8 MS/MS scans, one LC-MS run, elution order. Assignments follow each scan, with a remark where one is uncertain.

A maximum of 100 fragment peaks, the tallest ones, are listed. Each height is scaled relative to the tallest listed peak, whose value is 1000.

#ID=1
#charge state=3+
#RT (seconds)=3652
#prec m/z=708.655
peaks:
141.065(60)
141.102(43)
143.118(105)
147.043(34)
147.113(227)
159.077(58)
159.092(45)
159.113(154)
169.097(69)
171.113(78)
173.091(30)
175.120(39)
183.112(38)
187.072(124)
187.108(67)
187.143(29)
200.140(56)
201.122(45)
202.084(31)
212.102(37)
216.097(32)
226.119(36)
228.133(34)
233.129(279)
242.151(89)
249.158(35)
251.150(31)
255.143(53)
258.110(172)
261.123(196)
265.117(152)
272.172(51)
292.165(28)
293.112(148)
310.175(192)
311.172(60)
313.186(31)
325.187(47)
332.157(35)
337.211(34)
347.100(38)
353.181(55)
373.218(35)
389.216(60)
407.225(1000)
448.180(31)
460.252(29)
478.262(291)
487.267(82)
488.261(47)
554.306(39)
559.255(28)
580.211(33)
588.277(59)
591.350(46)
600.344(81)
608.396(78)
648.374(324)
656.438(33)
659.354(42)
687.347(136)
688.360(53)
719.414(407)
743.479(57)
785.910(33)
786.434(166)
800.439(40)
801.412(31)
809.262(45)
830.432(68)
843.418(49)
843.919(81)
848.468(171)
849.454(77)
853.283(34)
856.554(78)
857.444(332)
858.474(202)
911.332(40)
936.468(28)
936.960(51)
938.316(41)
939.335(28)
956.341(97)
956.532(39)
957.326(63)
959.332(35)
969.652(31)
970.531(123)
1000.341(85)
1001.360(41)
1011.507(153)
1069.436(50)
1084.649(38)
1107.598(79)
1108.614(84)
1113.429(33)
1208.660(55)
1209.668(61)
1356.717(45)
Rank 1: ADAVTLDGGFIYEAGLAPYK and an iron(III) ion in place of three protons (+52.911 Da), position not fixed by the fragments
ID confidence: high
Other contenders: n/a
Organism: Homo sapiens | Neutral mass: 2122.943 Da
Marked peaks: y1 = 147.113, a2 = 159.077, b2 = 187.072, int AGL = 242.151, b3 = 258.110, y2-H2O = 292.165, y2 = 310.175, int AGLA = 313.186, int APY = 332.157, y3-H2O = 389.216, y3 = 407.225, y4-H2O = 460.252, y4 = 478.262, y5 = 591.350, y6 = 648.374, y7 = 719.414, y8-H2O = 830.432, y8 = 848.468, b9 = 853.283, b10 = 1000.341, y9 = 1011.507, b11 = 1113.429

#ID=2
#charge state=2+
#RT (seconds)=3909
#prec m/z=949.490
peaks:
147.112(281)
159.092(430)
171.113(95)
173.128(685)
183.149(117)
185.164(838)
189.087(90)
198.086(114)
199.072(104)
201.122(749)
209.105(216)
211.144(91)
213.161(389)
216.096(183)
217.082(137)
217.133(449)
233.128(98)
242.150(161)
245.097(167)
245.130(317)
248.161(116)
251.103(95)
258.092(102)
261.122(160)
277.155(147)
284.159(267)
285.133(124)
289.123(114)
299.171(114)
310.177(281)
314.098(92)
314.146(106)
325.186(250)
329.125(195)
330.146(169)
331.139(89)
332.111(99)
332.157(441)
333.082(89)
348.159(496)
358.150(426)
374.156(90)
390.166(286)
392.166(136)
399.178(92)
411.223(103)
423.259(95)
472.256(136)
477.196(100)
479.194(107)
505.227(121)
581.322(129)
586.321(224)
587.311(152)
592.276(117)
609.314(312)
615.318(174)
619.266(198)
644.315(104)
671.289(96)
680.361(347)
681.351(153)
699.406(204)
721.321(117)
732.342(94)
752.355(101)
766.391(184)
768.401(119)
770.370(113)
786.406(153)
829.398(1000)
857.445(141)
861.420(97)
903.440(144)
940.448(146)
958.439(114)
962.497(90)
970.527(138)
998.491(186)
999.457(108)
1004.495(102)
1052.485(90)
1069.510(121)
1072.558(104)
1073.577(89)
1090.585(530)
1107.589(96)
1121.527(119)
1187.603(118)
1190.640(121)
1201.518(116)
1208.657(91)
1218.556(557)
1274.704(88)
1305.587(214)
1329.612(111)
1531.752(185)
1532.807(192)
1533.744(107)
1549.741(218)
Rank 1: IVDTDYSSFAVLYIYK selected as M+1
ID confidence: high
Other contenders: n/a
Explained intensity: 14% | Organism: Homo sapiens | Neutral mass: 1896.965 Da (M+1 peak) | Order not fixed by the main ion series: I1-V2, D3-Y6, S7-V11
Marked peaks: y1 = 147.112, a2 = 185.164, b2 = 213.161, y2 = 310.177, b4-H2O = 411.223, y3 = 423.259, y4 = 586.321, y10-NH3++ = 587.311, y5 = 699.406, y10 = 1190.640

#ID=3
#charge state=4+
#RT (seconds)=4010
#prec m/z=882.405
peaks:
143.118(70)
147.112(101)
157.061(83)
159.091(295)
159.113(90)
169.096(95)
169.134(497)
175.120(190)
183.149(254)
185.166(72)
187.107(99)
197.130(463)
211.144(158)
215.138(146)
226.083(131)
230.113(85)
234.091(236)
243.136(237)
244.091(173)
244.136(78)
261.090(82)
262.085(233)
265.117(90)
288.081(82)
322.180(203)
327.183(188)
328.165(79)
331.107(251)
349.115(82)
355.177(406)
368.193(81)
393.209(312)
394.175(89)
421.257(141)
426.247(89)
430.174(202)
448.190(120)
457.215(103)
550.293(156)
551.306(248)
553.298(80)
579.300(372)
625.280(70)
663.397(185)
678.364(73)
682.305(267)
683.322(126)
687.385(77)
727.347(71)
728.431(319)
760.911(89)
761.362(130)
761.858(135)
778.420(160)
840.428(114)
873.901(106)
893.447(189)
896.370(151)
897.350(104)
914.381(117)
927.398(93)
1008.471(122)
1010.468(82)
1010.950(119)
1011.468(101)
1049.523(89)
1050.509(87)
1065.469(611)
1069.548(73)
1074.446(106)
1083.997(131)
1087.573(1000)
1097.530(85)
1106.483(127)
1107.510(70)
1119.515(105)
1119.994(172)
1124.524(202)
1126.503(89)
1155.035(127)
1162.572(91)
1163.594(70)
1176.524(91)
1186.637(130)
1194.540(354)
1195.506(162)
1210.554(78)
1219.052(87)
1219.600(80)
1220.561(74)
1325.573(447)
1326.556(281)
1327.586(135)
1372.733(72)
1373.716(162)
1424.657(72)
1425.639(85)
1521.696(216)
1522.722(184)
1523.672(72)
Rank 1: SC[Propionamide]SVIEDDGLQAAFTTAHELGHVFNMPHDDAK
ID confidence: low
Other contenders: n/a
Neutral mass: 3525.591 Da
Marked peaks: y1 = 147.112, a2 = 234.091, b2 = 262.085, b3-H2O = 331.107, b3 = 349.115, b4-H2O = 430.174, b4 = 448.190, y6 = 682.305, y15++ = 873.901, y8 = 927.398, y18++ = 1010.468, b29+++ = 1065.469, y9 = 1074.446, y19++ = 1083.997, y20++ = 1119.515, y21++ = 1155.035, y22-NH3++ = 1210.554, y22++ = 1219.052

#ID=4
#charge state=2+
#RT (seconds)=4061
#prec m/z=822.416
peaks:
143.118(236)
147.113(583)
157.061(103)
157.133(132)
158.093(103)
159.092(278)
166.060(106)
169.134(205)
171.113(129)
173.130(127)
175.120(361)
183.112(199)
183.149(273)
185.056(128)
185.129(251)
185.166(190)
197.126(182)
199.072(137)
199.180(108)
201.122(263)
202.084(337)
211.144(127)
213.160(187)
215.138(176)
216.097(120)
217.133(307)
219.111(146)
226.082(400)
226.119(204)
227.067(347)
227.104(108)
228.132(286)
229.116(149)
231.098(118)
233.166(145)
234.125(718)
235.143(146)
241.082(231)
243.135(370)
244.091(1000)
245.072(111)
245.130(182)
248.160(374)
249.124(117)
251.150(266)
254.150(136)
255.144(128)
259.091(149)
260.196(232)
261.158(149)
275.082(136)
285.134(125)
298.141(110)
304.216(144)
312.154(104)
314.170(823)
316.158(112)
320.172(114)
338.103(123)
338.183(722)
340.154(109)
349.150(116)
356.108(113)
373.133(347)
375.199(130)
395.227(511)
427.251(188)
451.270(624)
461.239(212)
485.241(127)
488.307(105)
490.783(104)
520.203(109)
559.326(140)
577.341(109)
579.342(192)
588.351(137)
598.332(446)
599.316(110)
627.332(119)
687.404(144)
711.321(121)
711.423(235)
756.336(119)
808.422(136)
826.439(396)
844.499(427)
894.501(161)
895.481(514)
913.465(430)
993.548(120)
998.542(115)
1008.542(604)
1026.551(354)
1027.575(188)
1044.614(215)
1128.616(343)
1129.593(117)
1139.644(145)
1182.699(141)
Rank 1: SIHLFIDSLLNEEN
ID confidence: very high
Other contenders: n/a
Explained intensity: 29% | Organism: Homo sapiens | Neutral mass: 1642.817 Da | Order not fixed by the main ion series: S1-I2, N11-N14
Marked peaks: a2 = 173.130, b2-H2O = 183.112, b2 = 201.122, y2-H2O = 244.091, y2-NH3 = 245.072, b3-H2O = 320.172, b3 = 338.183, y3-H2O = 373.133, b4 = 451.270, b5 = 598.332, b6 = 711.423, b7-H2O = 808.422, b7 = 826.439, b8-H2O = 895.481, b8 = 913.465, b9-H2O = 1008.542, b9 = 1026.551, b10 = 1139.644

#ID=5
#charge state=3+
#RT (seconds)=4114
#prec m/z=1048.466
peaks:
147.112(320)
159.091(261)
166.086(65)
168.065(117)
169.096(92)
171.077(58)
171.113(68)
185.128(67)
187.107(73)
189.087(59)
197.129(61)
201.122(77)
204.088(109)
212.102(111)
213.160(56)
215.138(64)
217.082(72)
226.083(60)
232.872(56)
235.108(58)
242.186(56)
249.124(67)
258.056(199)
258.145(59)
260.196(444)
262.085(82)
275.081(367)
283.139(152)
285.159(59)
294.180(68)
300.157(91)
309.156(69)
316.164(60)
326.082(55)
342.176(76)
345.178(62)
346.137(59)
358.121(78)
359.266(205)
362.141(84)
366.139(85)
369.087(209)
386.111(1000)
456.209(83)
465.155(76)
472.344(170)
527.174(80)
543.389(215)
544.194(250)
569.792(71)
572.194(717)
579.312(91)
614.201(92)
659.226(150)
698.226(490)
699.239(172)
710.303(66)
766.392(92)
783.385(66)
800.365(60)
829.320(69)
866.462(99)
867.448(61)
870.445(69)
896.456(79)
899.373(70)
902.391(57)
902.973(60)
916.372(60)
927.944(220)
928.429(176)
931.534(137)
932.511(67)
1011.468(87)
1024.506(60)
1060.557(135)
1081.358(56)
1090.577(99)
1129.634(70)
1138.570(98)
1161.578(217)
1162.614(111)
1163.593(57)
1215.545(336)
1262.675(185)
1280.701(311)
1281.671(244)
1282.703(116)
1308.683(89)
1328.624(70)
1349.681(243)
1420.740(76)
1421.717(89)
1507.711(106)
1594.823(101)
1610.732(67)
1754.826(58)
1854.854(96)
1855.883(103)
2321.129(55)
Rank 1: C[Carbamidomethyl]NQ[Ammonia-loss]WSGLSEGSVTC[Carbamidomethyl]SSASTTEDC[Carbamidomethyl]IALVLK
ID confidence: low
Other contenders: C[Carbamidomethyl]N[Ammonia-loss]QWSGLSEGSVTC[Carbamidomethyl]SSASTTEDC[Carbamidomethyl]IALVLK - very low
Positional isomers that this scan does not fully resolve.
Neutral mass: 3142.376 Da
Marked peaks for the leading candidate: y1 = 147.112, W immonium = 159.091, int SV-H2O = 169.096, int ST-H2O = 171.077, int GL = 171.113, int IA = 185.128, int SV = 187.107, int ST = 189.087, int LS = 201.122, int LV = 213.160, int SE = 217.082, int NQ[Ammonia-loss] = 226.083, y2-H2O = 242.186, b2-NH3 = 258.056, int SGL = 258.145, y2 = 260.196, int TC[Carbamidomethyl] = 262.085, b2 = 275.081, int SGLS = 345.178, a3 = 358.121, y3 = 359.266, b3-NH3 = 369.087, b3 = 386.111, y4 = 472.344, y5 = 543.389, a4 = 544.194, b4 = 572.194, b5 = 659.226, b6-H2O = 698.226, b7 = 829.320, b8 = 916.372, y17++ = 928.429, y8 = 931.534, y9 = 1060.557, y11 = 1262.675, y12 = 1349.681, y13 = 1420.740, y15 = 1594.823, y16 = 1754.826, y17 = 1855.883

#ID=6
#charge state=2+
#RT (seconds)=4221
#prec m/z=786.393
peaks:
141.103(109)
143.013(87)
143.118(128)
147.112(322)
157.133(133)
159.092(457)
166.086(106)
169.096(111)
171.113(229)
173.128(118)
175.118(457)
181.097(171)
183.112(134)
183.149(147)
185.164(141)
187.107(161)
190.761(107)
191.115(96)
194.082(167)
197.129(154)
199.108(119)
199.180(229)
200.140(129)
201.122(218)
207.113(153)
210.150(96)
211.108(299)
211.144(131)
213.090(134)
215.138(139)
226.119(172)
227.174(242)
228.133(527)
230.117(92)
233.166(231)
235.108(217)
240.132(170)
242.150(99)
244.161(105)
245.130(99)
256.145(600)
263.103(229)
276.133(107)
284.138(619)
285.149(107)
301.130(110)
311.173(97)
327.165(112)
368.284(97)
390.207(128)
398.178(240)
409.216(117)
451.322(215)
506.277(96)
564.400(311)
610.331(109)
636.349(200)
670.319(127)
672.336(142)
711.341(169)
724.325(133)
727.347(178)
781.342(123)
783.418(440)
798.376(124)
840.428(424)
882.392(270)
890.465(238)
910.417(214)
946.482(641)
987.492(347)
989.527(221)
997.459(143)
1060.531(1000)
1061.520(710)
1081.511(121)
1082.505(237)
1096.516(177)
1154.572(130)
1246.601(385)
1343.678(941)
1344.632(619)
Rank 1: VQPWNYFNIFSR selected as M+1
ID confidence: very high
Other contenders: n/a
Explained intensity: 31% | Organism: Homo sapiens | Neutral mass: 1570.771 Da (M+1 peak) | Order not fixed by the main ion series: V1-Q2, N8-I9, F10-S11
Marked peaks: W immonium = 159.092, y1 = 175.118, a2 = 200.140, b2-NH3 = 211.108, b2 = 228.133, y3 = 409.216, y5 = 636.349, y10++ = 672.336, y11-H2O++ = 727.347, y6 = 783.418, y7 = 946.482, y8 = 1060.531, y9 = 1246.601, y10 = 1343.678

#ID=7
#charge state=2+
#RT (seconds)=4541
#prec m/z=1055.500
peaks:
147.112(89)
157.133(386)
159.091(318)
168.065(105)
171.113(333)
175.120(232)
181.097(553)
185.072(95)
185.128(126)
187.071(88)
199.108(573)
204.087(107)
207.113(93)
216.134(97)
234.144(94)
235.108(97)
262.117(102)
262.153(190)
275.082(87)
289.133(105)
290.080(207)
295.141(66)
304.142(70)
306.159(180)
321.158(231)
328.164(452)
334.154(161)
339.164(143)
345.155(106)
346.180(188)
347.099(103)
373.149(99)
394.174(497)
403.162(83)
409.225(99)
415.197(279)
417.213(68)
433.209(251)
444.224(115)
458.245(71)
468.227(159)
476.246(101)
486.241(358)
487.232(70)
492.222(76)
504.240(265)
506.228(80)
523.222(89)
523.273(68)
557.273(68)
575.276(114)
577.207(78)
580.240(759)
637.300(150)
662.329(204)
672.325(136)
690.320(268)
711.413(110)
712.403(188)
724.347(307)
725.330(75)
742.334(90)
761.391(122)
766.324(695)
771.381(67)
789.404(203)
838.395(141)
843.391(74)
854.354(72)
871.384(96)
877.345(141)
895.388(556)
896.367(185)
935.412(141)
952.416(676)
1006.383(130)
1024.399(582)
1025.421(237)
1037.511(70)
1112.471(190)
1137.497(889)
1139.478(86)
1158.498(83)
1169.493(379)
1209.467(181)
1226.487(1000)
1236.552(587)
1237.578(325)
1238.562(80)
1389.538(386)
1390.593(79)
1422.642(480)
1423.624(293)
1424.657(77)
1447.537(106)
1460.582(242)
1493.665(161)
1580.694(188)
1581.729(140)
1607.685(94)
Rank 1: AIPTFSAWVIEEWGEC[Carbamidomethyl]SK
ID confidence: very high
Other contenders: n/a
Explained intensity: 35% | Organism: Homo sapiens | Neutral mass: 2108.985 Da | Order not fixed by the main ion series: A1-I2, P3-F5
Marked peaks: y1 = 147.112, a2 = 157.133, W immonium = 159.091, b2 = 185.128, y2-H2O = 216.134, y2 = 234.144, int SAW = 345.155, int GEC[Carbamidomethyl] = 347.099, int EWG = 373.149, y3 = 394.174, int PTFS = 433.209, int SAWV = 444.224, int FSAW = 492.222, int PTFSA = 504.240, y4 = 523.222, y5 = 580.240, int PTFSAW = 690.320, y6 = 766.324, y7-H2O = 877.345, y8-H2O = 1006.383, y8 = 1024.399, y9 = 1137.497, y10 = 1236.552, y11 = 1422.642, y12 = 1493.665, y13 = 1580.694

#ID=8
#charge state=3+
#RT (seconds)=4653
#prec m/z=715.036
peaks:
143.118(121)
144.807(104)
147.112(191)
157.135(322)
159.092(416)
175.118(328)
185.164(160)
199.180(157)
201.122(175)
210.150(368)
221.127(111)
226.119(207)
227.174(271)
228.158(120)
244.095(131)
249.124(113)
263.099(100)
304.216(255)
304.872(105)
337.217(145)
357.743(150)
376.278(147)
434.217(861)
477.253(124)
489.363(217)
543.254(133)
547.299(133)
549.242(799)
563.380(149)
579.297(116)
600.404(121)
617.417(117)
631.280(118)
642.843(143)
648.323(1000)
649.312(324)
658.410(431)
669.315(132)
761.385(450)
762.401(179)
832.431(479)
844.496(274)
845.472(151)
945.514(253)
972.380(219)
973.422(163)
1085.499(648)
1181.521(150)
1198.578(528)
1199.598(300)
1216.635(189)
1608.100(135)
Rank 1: GELSGHFEDLLLAIVN[Deamidated]C[Carbamidomethyl]VR
ID confidence: high
Other contenders: n/a
Explained intensity: 47% | Organism: Homo sapiens | Neutral mass: 2142.086 Da | Order not fixed by the main ion series: G1-L10, C17-V18
Marked peaks: y1 = 175.118, int LL-CO = 199.180, int LS = 201.122, int LL = 227.174, y3 = 434.217, b10++ = 543.254, y4 = 549.242, y5-NH3 = 631.280, y5 = 648.323, y6 = 761.385, y7 = 832.431, y8 = 945.514, b10 = 1085.499, b11 = 1198.578

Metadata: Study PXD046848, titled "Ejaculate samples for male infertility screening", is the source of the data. The sample under study is from Homo sapiens. The study compares the proteome of whole ejaculate with the proteomes of seminal plasma and spermatozoa separated from the same ejaculate. The aim is to judge whether ejaculate can serve as a simple specimen for protein markers of male fertility. Semen came from three healthy normozoospermic fertile donors; each fraction was measured by label-free shotgun proteomics with technical replicate injections. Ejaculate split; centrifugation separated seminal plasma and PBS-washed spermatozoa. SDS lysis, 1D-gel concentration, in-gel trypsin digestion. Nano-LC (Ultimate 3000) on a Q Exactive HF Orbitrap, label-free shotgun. Sample details: material: seminal plasma; clinical group: healthy normozoospermic fertile. Protein digestion was performed with trypsin. Measurements were performed with Q Exactive HF as the instrument.